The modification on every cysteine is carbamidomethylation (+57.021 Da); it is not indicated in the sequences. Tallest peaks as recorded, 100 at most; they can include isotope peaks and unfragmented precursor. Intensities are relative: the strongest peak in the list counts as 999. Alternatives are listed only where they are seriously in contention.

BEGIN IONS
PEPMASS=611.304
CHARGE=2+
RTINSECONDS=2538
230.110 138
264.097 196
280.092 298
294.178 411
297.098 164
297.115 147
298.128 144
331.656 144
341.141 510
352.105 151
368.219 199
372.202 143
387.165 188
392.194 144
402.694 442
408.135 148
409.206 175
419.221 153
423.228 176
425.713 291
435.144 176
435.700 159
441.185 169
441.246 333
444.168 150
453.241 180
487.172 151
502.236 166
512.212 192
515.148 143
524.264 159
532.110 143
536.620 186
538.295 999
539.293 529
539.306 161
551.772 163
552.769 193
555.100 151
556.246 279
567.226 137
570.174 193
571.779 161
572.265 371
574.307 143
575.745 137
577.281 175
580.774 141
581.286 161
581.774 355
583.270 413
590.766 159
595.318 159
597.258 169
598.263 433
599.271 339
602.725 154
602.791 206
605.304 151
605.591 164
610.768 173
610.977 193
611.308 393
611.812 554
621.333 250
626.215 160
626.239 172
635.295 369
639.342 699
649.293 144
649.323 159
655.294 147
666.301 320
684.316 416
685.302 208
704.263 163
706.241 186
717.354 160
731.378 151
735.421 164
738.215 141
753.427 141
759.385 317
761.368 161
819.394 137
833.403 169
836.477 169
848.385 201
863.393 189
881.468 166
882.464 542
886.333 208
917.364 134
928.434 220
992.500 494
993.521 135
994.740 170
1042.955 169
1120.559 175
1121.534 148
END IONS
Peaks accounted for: y2 at 294.178, y3 at 441.246, y4 at 538.295, y5 at 639.342, y7 at 881.468, y8 at 992.500, y9 at 1120.559, b2 at 230.110, b3 at 341.141, b5 at 583.270, b6 at 684.316, b8 at 928.434, y5-H2O at 621.333, y9-H2O++ at 551.772, b6-H2O at 666.301, parent-NH3++ at 602.791, parent++ at 611.308, int(PFF) at 392.194, parent++ iso1 at 611.812
Best hit: TQE[Dehydrated]ELTPFFK, 0.85
Modifications: dehydration on E3 | Theoretical neutral mass: 1220.6077 Da | Share of listed intensity explained: 31% | Bond coverage: 7 of 9 | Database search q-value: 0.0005 | Order taken from the database: E4-L5, F9-K10

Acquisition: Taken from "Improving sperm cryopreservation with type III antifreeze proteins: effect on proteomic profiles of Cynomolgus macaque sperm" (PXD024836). Recorded for this sample: organism: Macaca fascicularis; material: sperm. Proteins were digested with trypsin. Acquired on timsTOF Pro.